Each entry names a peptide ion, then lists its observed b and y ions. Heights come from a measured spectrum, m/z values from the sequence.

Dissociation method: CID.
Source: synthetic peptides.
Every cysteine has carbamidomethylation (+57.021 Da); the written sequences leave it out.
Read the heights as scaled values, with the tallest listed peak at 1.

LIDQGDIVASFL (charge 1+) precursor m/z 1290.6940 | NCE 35
{366.2024, 0.001} y3
{437.2395, 0.004} y4
{470.2609, 0.015} b4
{527.2824, 0.013} b5
{536.3079, 0.010} y5
{642.3093, 0.088} b6
{649.3920, 0.021} y6
{755.3934, 0.201} b7
{764.4189, 0.010} y7
{821.4404, 0.020} y8
{854.4618, 0.523} b8
{925.4989, 0.474} b9
{949.4989, 0.073} y9
{1012.5309, 0.440} b10
{1064.5259, 0.111} y10
{1159.5994, 1.000} b11
{1177.6100, 0.027} y11

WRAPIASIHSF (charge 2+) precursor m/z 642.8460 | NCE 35
{253.1183, 0.047} y2
{331.1689, 0.001} y6 2+
{343.1877, 0.045} b2
{348.2030, 0.032} b6 2+
{390.1772, 0.110} y3
{414.2248, 0.020} b3
{436.2372, 0.062} y8 2+
{448.2610, 0.018} b8 2+
{471.7558, 0.012} y9 2+
{503.2613, 0.154} y4
{511.2776, 0.036} b4
{516.7905, 0.547} b9 2+
{560.3065, 1.000} b10 2+
{590.2933, 0.058} y5
{624.3616, 0.488} b5
{661.3304, 0.027} y6
{695.3987, 0.066} b6
{774.4145, 0.009} y7
{782.4308, 0.101} b7
{871.4672, 0.021} y8
{895.5148, 0.390} b8
{942.5043, 0.057} y9
{1032.5737, 0.074} b9
{1098.6055, 0.002} y10
{1119.6058, 0.063} b10

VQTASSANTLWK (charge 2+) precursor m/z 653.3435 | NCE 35
{228.1343, 0.199} b2
{329.1819, 0.081} b3
{333.1921, 0.104} y2
{400.2191, 0.044} b4
{410.2216, 0.007} y7 2+
{446.2762, 0.027} y3
{487.2511, 0.037} b5
{489.2562, 0.008} y9 2+
{539.7800, 0.023} y10 2+
{547.3239, 0.045} y4
{574.2831, 0.023} b6
{603.8093, 0.076} y11 2+
{661.3668, 0.086} y5
{732.4039, 0.112} y6
{759.3632, 0.017} b8
{819.4359, 0.172} y7
{860.4108, 0.021} b9
{906.4680, 0.320} y8
{973.4949, 0.094} b10
{977.5051, 0.231} y9
{1078.5527, 1.000} y10
{1159.5742, 0.119} b11

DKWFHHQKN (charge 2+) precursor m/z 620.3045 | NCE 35
{244.1292, 0.159} b2
{261.1557, 0.069} y2
{289.1421, 0.016} b4 2+
{332.1697, 0.021} y5 2+
{389.2143, 0.065} y3
{426.2010, 0.026} b6 2+
{430.2085, 0.110} b3
{490.2303, 0.179} b7 2+
{498.7436, 0.182} y7 2+
{526.2732, 0.280} y4
{554.2778, 1.000} b8 2+
{562.7911, 0.885} y8 2+
{577.2769, 0.166} b4
{663.3322, 0.203} y5
{714.3358, 0.260} b5
{810.4006, 0.243} y6
{851.3947, 0.214} b6
{979.4533, 0.190} b7
{996.4799, 0.297} y7
{1107.5482, 0.077} b8
{1124.5748, 0.002} y8

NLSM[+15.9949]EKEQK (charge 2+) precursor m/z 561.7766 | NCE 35
{228.1343, 0.227} b2
{275.1714, 0.272} y2
{315.1663, 0.060} b3
{331.1794, 0.009} y5 2+
{360.1733, 0.010} b6 2+
{404.2140, 0.117} y3
{448.2131, 0.769} y7 2+
{462.2017, 0.037} b4
{504.7552, 0.448} y8 2+
{532.3090, 0.293} y4
{591.2443, 0.117} b5
{661.3515, 0.140} y5
{719.3392, 0.113} b6
{808.3869, 0.252} y6
{848.3818, 0.651} b7
{895.4189, 1.000} y7
{976.4404, 0.251} b8
{1008.5031, 0.004} y8

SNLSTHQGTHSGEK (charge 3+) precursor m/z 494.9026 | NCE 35
{147.1128, 0.013} y1
{167.0921, 0.021} y3 2+
{202.0822, 0.253} b2
{276.1554, 0.022} y2
{279.1375, 0.008} y5 2+
{315.1663, 0.044} b3
{320.6561, 0.008} b6 2+
{333.1768, 0.012} y3
{358.1721, 0.024} y7 2+
{402.1983, 0.054} b4
{413.1961, 0.118} b8 2+
{420.2089, 0.052} y4
{422.2014, 0.054} y8 2+
{463.7200, 0.041} b9 2+
{503.2460, 0.020} b5
{532.2494, 0.050} b10 2+
{541.2547, 0.197} y10 2+
{557.2678, 0.027} y5
{575.7654, 0.111} b11 2+
{584.7707, 1.000} y11 2+
{604.2762, 0.029} b12 2+
{640.3049, 0.055} b6
{641.3127, 0.987} y12 2+
{658.3155, 0.015} y6
{668.7974, 0.115} b13 2+
{698.3342, 0.060} y13 2+
{715.3369, 0.031} y7
{768.3635, 0.013} b7
{825.3849, 0.016} b8
{843.3955, 0.033} y8
{926.4326, 0.004} b9
{1081.5021, 0.002} y10

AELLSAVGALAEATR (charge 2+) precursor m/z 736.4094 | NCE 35
{276.1666, 0.097} y2
{314.1711, 0.076} b3
{347.2037, 0.142} y3
{366.2060, 0.014} y7 2+
{427.2551, 0.101} b4
{444.2509, 0.024} y9 2+
{476.2463, 0.489} y4
{514.2871, 0.058} b5
{523.2855, 0.010} y11 2+
{547.2834, 0.545} y5
{579.8275, 0.050} y12 2+
{585.3243, 0.165} b6
{636.3695, 0.104} y13 2+
{660.3675, 0.404} y6
{684.3926, 0.429} b7
{731.4046, 0.067} y7
{741.4141, 0.014} b8
{788.4261, 1.000} y8
{812.4512, 0.217} b9
{887.4945, 0.418} y9
{925.5353, 0.348} b10
{958.5316, 0.196} y10
{996.5724, 0.365} b11
{1045.5636, 0.349} y11
{1125.6150, 0.133} b12
{1158.6477, 0.067} y12
{1196.6521, 0.170} b13
{1271.7318, 0.010} y13
{1297.6998, 0.101} b14

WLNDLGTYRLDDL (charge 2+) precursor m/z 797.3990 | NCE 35
{247.1288, 0.016} y2
{300.1707, 0.102} b2
{362.1558, 0.013} y3
{414.2136, 0.054} b3
{448.2296, 0.002} y7 2+
{475.2399, 0.038} y4
{529.2405, 0.196} b4
{533.2824, 0.006} y9 2+
{560.2827, 0.017} b9 2+
{616.8248, 0.020} b10 2+
{631.3409, 0.203} y5
{642.3246, 0.197} b5
{647.8173, 0.020} y11 2+
{674.3383, 0.143} b11 2+
{699.3461, 0.045} b6
{704.3594, 0.030} y12 2+
{731.8517, 0.490} b12 2+
{794.4043, 0.001} y6
{800.3937, 0.001} b7
{895.4520, 0.149} y7
{952.4734, 1.000} y8
{963.4570, 0.044} b8
{1065.5575, 0.303} y9
{1119.5582, 0.126} b9
{1180.5845, 0.142} y10
{1232.6422, 0.074} b10
{1294.6273, 0.437} y11
{1347.6692, 0.035} b11
{1407.7114, 0.033} y12
{1462.6962, 0.006} b12

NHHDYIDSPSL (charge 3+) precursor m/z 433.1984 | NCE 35
{132.1019, 0.055} y1
{195.0876, 0.001} b3 2+
{219.1339, 0.080} y2
{252.6011, 0.009} b4 2+
{316.1867, 0.021} y3
{334.1328, 0.038} b5 2+
{389.1680, 0.048} b3
{403.2187, 0.005} y4
{448.1883, 0.062} b7 2+
{491.7043, 0.085} b8 2+
{504.1950, 0.007} b4
{518.2457, 0.007} y5
{540.2307, 0.073} b9 2+
{583.7467, 1.000} b10 2+
{592.2725, 0.013} y10 2+
{631.3297, 0.002} y6
{667.2583, 0.009} b5
{780.3423, 0.002} b6
{895.3693, 0.003} b7
{982.4013, 0.004} b8

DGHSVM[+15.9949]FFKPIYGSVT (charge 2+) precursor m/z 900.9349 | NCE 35
{306.1660, 0.010} y3
{310.1146, 0.047} b3
{363.1874, 0.016} y4
{397.1466, 0.051} b4
{469.1973, 0.012} b8 2+
{496.2150, 0.069} b5
{506.2791, 0.007} y9 2+
{526.2507, 0.113} y5
{533.2448, 0.013} b9 2+
{638.3132, 0.037} b11 2+
{639.3348, 0.037} y6
{643.2504, 0.175} b6
{653.3311, 0.014} y11 2+
{719.8448, 0.120} b12 2+
{736.3876, 0.372} y7
{746.3812, 0.148} y13 2+
{748.3556, 0.146} b13 2+
{790.3188, 0.154} b7
{791.8716, 0.428} b14 2+
{814.9107, 0.200} y14 2+
{841.4058, 1.000} b15 2+
{843.4214, 0.217} y15 2+
{864.4825, 0.292} y8
{937.3873, 0.445} b8
{1011.5510, 0.093} y9
{1065.4822, 0.284} b9
{1158.6194, 0.128} y10
{1162.5350, 0.027} b10
{1275.6190, 0.208} b11
{1305.6548, 0.138} y11
{1404.7231, 0.052} y12
{1438.6824, 0.060} b12
{1491.7552, 0.084} y13
{1495.7039, 0.013} b13
{1582.7358, 0.007} b14
{1628.8141, 0.003} y14